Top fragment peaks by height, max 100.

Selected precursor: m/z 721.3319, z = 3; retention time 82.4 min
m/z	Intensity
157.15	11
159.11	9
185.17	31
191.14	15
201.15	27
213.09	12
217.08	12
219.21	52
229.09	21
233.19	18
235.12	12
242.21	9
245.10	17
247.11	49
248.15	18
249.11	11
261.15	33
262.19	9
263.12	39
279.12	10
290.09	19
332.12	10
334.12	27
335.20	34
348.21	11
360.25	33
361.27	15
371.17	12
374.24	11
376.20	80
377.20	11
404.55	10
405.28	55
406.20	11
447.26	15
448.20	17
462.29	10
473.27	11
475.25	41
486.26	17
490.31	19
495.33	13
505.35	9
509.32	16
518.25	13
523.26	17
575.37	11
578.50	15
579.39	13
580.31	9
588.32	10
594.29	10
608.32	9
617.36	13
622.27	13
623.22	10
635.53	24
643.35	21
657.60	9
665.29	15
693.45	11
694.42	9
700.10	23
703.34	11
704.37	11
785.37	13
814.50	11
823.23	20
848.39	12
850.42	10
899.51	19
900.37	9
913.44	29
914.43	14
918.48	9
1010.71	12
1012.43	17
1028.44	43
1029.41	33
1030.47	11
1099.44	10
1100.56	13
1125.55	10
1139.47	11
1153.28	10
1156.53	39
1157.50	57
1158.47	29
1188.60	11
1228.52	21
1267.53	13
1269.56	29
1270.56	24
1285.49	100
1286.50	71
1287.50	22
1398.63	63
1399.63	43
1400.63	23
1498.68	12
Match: AAFDIFVLGAEDGC[+305.0682]ISTK
Assignment confidence: 0.85
Calculated monoisotopic mass: 2160.9708 Da; Mass error: +1.4 ppm; Bonds covered: 13 of 17; Protein's organism: Homo sapiens; Stretches of unproven order: G13-I15, T17-K18
Ions assigned:
248.15: y2
290.09: b3
335.20: y3
405.28: b4
406.20: b4 M+1
490.31: a5
518.25: b5
643.35: y10(2+)
665.29: b6
700.10: y11(2+)
823.23: y13(2+)
913.44: y6
1010.71: y16(2+)
1028.44: y7
1029.41: y7 M+1
1139.47: y8-H2O
1157.50: y8
1158.47: y8 M+1
1228.52: y9
1285.49: y10
1286.50: y10 M+1
1398.63: y11
1399.63: y11 M+1

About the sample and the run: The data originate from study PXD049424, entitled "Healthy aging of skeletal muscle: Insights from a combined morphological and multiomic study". This sample is of Homo sapiens origin. The sample: material: skeletal muscle biopsy; clinical group: healthy (no neuromuscular disorder); extract: whole tissue protein lysate, tryptic digest. Proteolytic enzyme: trypsin. Instrument: Orbitrap Fusion Lumos; fragmentation: HCD. Low-resolution MS/MS; allow 0.5 m/z on fragment masses.